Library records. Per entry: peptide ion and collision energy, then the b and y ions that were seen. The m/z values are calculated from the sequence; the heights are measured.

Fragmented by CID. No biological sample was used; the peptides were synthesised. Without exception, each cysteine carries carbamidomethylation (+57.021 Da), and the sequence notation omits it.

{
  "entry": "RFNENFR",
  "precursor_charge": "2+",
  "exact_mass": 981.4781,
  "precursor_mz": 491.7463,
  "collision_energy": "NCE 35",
  "peaks": [[547.262,1000,"b4"],[436.230,992,"y3"],[826.384,764,"y6"],[661.305,719,"b5"],[808.374,576,"b6"],[679.316,363,"y5"],[175.119,306,"y1"],[418.220,240,"b3"],[322.187,178,"y2"],[304.177,150,"b2"],[565.273,135,"y4"],[340.162,18,"y5 2+"],[404.690,14,"b6 2+"],[331.156,8,"b5 2+"],[274.135,5,"b4 2+"],[413.696,4,"y6 2+"]]
}

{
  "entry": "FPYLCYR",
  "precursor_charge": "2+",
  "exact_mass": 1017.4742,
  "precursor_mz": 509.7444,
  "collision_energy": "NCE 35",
  "peaks": [[436.210,1000,"y6 2+"],[774.360,464,"y5"],[498.213,265,"y3"],[611.297,183,"y4"],[871.413,129,"y6"],[245.128,72,"b2"],[338.182,63,"y2"],[408.192,56,"b3"],[387.684,55,"y5 2+"],[681.307,27,"b5"],[521.276,21,"b4"],[175.119,20,"y1"],[844.370,20,"b6"],[306.152,2,"y4 2+"]]
}

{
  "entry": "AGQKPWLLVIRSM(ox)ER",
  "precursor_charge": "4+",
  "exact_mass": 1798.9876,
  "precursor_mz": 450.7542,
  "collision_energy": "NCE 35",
  "peaks": [[510.287,1000,"y8 2+"],[576.991,505,"y14 3+"],[404.211,362,"y6 2+"],[557.984,288,"y13 3+"],[340.527,138,"y8 3+"],[391.221,137,"b7 2+"],[781.436,136,"b7"],[566.829,115,"y9 2+"],[668.352,101,"b6"],[440.248,88,"y10 3+"],[708.395,65,"y11 2+"],[497.298,49,"b9 2+"],[378.222,46,"y9 3+"],[553.840,34,"b10 2+"],[175.119,32,"y1"],[334.679,31,"b6 2+"],[302.832,28,"y7 3+"],[675.406,28,"b12 2+"],[385.219,23,"b4"],[226.102,20,"y3 2+"],[894.520,20,"b8"],[257.124,19,"b3"],[538.229,19,"y4"],[347.669,18,"y5 2+"],[129.066,17,"b2"],[472.599,16,"y11 3+"],[542.633,12,"b14 3+"],[482.272,12,"b5"],[659.869,9,"y10 2+"],[772.443,9,"y12 2+"],[304.162,9,"y2"],[499.618,9,"b13 3+"],[241.640,4,"b5 2+"],[694.330,4,"y5"],[453.745,4,"y7 2+"],[232.115,3,"y5 3+"],[748.924,3,"b13 2+"],[451.197,2,"y3"],[813.445,1,"b14 2+"],[193.113,1,"b4 2+"],[1106.672,1,"b10"],[807.414,1,"y6"],[906.483,1,"y7"],[836.472,1,"y13 2+"],[993.588,1,"b9"],[152.584,1,"y2 2+"]]
}

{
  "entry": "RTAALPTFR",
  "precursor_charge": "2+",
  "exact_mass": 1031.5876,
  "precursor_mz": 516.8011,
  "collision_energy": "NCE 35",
  "peaks": [[876.494,1000,"y8"],[858.483,843,"b8"],[175.119,697,"y1"],[711.415,454,"b7"],[775.446,440,"y7"],[400.230,284,"b4"],[633.372,191,"y5"],[704.409,171,"y6"],[388.227,143,"y7 2+"],[520.288,120,"y4"],[322.187,95,"y2"],[423.235,86,"y3"],[329.193,73,"b3"],[258.156,72,"b2"],[610.367,41,"b6"],[513.314,33,"b5"],[356.211,32,"b7 2+"],[429.745,30,"b8 2+"],[260.648,17,"y4 2+"],[317.190,12,"y5 2+"],[257.161,11,"b5 2+"],[352.708,4,"y6 2+"]]
}

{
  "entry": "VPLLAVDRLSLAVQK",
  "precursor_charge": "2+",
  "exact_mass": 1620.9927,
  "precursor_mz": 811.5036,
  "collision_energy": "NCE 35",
  "peaks": [[761.969,1000,"y14 2+"],[1347.836,992,"b13"],[1248.767,942,"b12"],[738.451,645,"b14 2+"],[1475.894,622,"b14"],[1177.730,601,"b11"],[914.578,513,"y8"],[708.429,509,"b7"],[1199.711,431,"y11"],[1064.646,425,"b10"],[624.887,402,"b12 2+"],[558.361,359,"y5"],[445.277,327,"y4"],[977.614,317,"b9"],[645.393,294,"y6"],[674.422,284,"b13 2+"],[600.359,281,"y11 2+"],[713.443,277,"y13 2+"],[864.530,268,"b8"],[593.402,266,"b6"],[758.477,261,"y7"],[1029.605,255,"y9"],[656.901,224,"y12 2+"],[589.369,190,"b11 2+"],[494.334,166,"b5"],[374.240,159,"y3"],[564.840,149,"y10 2+"],[275.171,138,"y2"],[532.827,130,"b10 2+"],[1128.674,103,"y10"],[423.297,97,"b4"],[489.311,84,"b9 2+"],[1312.795,81,"y12"],[310.213,61,"b3"],[1425.879,33,"y13"],[515.306,30,"y9 2+"]]
}

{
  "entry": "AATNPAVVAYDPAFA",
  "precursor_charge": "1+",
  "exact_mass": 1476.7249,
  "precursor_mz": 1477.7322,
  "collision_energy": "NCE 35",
  "peaks": [[1073.526,1000,"b11"],[1388.684,843,"b14"],[958.499,316,"b10"],[724.399,294,"b8"],[795.436,225,"b9"],[1241.616,214,"b13"],[853.409,193,"y8"],[1120.567,153,"y11"],[625.330,112,"b7"],[754.341,50,"y7"],[1170.579,38,"b12"],[952.477,35,"y9"],[1234.610,24,"y12"],[1023.515,20,"y10"],[1335.658,19,"y13"],[1406.695,16,"y14"],[526.262,16,"b6"],[683.304,15,"y6"],[520.240,10,"y5"],[455.225,7,"b5"]]
}

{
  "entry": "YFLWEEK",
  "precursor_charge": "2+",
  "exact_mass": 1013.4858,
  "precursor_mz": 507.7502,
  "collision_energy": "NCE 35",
  "peaks": [[704.361,1000,"y5"],[311.139,323,"b2"],[591.277,238,"y4"],[851.430,81,"y6"],[424.223,66,"b3"],[276.155,28,"y2"],[405.198,27,"y3"],[739.345,23,"b5"],[868.388,15,"b6"],[610.302,15,"b4"],[352.684,6,"y5 2+"],[426.219,5,"y6 2+"],[147.113,3,"y1"],[296.142,1,"y4 2+"]]
}

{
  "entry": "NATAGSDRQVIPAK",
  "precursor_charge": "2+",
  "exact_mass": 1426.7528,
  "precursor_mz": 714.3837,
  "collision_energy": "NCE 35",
  "peaks": [[1113.565,1000,"b11"],[315.203,385,"y3"],[1000.481,123,"b10"],[811.515,92,"y7"],[621.844,69,"y12 2+"],[428.287,63,"y4"],[1070.595,47,"y10"],[1281.655,43,"b13"],[657.362,33,"y13 2+"],[617.253,30,"b7"],[1141.632,25,"y11"],[571.320,24,"y11 2+"],[901.412,24,"b9"],[1013.574,17,"y9"],[773.354,17,"b8"],[500.744,17,"b10 2+"],[926.542,14,"y8"],[557.286,13,"b11 2+"],[605.812,11,"b12 2+"],[1242.680,10,"y12"],[218.150,8,"y2"],[535.801,8,"y10 2+"],[358.172,7,"b4"],[507.291,5,"y9 2+"],[655.414,5,"y6"],[287.135,5,"b3"],[415.194,5,"b5"],[527.355,4,"y5"],[502.226,3,"b6"],[463.775,2,"y8 2+"],[451.210,1,"b9 2+"],[1210.617,1,"b12"],[387.180,1,"b8 2+"],[406.261,1,"y7 2+"]]
}

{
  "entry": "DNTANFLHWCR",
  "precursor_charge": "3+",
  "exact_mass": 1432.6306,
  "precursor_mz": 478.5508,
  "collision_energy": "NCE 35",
  "peaks": [[602.788,1000,"y9 2+"],[552.264,723,"y8 2+"],[230.077,347,"b2"],[329.648,136,"y4 2+"],[521.229,127,"y3"],[331.125,117,"b3"],[386.190,98,"y5 2+"],[658.288,78,"y4"],[175.119,49,"y1"],[457.212,26,"b8 2+"],[335.150,25,"y2"],[550.251,20,"b9 2+"],[630.267,20,"b10 2+"],[516.205,17,"b5"],[771.372,17,"y5"],[663.273,11,"b6"],[261.118,8,"y3 2+"],[918.440,5,"y6"],[776.357,2,"b7"],[168.078,2,"y2 2+"],[1032.483,2,"y7"],[1103.520,1,"y8"],[913.416,1,"b8"]]
}

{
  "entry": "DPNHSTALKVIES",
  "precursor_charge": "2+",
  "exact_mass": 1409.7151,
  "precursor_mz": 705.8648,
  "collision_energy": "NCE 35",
  "peaks": [[653.344,1000,"b12 2+"],[648.351,890,"y12 2+"],[688.424,721,"y6"],[836.390,277,"b8"],[588.822,255,"b11 2+"],[599.825,223,"y11 2+"],[652.269,164,"b6"],[532.280,164,"b10 2+"],[575.340,162,"y5"],[947.541,105,"y9"],[542.803,96,"y10 2+"],[964.485,77,"b9"],[1176.637,77,"b11"],[482.746,58,"b9 2+"],[362.156,58,"b7 2+"],[723.306,55,"b7"],[1063.553,55,"b10"],[860.509,48,"y8"],[474.274,46,"y9 2+"],[1084.600,45,"y10"],[759.461,41,"y7"],[551.221,38,"b5"],[464.189,36,"b4"],[348.177,31,"y3"],[380.234,29,"y7 2+"],[447.245,29,"y4"],[235.092,18,"y2"],[327.130,14,"b3"],[213.087,11,"b2"],[1198.643,5,"y11"],[1305.680,3,"b12"],[1295.695,1,"y12"]]
}

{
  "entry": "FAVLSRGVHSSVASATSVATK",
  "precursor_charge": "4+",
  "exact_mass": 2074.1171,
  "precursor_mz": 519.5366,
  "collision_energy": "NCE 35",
  "peaks": [[606.346,1000,"y6"],[656.362,763,"b13 2+"],[505.298,558,"y5"],[620.844,517,"b12 2+"],[735.397,387,"b15 2+"],[699.878,350,"b14 2+"],[643.678,295,"b20 3+"],[418.230,253,"y9 2+"],[418.266,253,"y4"],[623.325,251,"y13 2+"],[672.859,171,"y14 2+"],[303.676,164,"y6 2+"],[319.198,162,"y3"],[571.309,154,"b11 2+"],[219.113,122,"b2"],[414.231,120,"b12 3+"],[619.678,111,"y19 3+"],[609.995,109,"b19 3+"],[466.921,108,"b14 3+"],[586.316,107,"b18 3+"],[586.655,107,"y18 3+"],[548.960,106,"y17 3+"],[490.600,103,"b15 3+"],[553.293,86,"b17 3+"],[677.383,83,"y7"],[382.711,80,"y8 2+"],[674.398,78,"b6"],[785.920,75,"b16 2+"],[448.909,73,"y14 3+"],[527.793,69,"b10 2+"],[381.209,67,"b11 3+"],[339.195,60,"y7 2+"],[764.415,50,"y8"],[318.181,45,"b3"],[467.764,43,"y10 2+"],[467.916,43,"y15 3+"],[830.488,40,"b8"],[248.160,34,"y2"],[431.265,33,"b4"],[352.198,33,"b10 3+"],[731.420,29,"b7"],[524.283,24,"b16 3+"],[835.452,24,"y9"],[253.153,18,"y5 2+"],[337.703,16,"b6 2+"],[779.421,16,"y16 2+"],[967.547,7,"b9"],[879.479,5,"y18 2+"],[964.532,5,"y20 2+"],[965.013,5,"b20 2+"],[934.520,5,"y10"],[1141.611,5,"b11"],[209.637,3,"y4 2+"],[160.102,1,"y3 2+"]]
}

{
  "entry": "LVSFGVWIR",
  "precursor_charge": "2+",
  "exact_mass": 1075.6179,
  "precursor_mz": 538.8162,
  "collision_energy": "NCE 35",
  "peaks": [[864.473,1000,"y7"],[213.160,276,"b2"],[474.282,270,"y3"],[630.372,214,"y5"],[288.203,137,"y2"],[777.441,131,"y6"],[504.282,124,"b5"],[603.350,92,"b6"],[573.351,87,"y4"],[175.119,76,"y1"],[432.740,76,"y7 2+"],[482.274,57,"y8 2+"],[902.513,57,"b8"],[300.192,54,"b3"],[447.260,44,"b4"],[789.429,31,"b7"],[389.224,30,"y6 2+"],[963.541,22,"y8"]]
}